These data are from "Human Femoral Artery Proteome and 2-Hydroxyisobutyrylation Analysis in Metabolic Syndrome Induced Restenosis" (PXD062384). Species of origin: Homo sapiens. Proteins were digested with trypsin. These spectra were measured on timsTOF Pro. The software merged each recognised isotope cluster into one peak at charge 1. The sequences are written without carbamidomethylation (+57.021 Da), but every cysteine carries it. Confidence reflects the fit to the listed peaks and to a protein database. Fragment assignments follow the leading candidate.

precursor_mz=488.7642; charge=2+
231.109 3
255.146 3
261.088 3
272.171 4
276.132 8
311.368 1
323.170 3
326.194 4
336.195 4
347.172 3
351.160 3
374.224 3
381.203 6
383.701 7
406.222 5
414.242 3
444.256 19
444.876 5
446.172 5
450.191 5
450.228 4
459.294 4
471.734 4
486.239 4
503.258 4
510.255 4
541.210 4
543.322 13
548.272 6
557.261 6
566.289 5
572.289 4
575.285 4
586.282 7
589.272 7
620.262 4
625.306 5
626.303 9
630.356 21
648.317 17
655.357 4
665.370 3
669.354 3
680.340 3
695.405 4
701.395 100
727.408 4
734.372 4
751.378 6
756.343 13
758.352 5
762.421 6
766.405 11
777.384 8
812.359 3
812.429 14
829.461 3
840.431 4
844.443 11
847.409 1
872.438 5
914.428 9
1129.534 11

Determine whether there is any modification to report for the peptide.
No, there is none to report.

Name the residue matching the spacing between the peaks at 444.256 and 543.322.
The residue matching the gap of 99.066 is valine (V), residue mass 99.068.

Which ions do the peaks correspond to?
272.17 y2 +PR | 444.26 y4 +AT | 543.32 y5 +V | 630.36 y6 +S | 701.40 y7 +A | 829.46 y8 +Q | 276.13 b2 +FQ | 347.17 b3 +A | 255.15 y2-NH3 | 812.43 y8-NH3 | 406.22 y8-H2O 2+

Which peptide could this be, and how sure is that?
FQASVATPR
Assignment confidence: 0.99

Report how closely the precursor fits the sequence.
The error is +0.1 ppm, given a calculated m/z of 488.7642.

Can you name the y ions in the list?
y2, y4, y5, y6, y7 and y8.

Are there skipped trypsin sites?
No missed sites.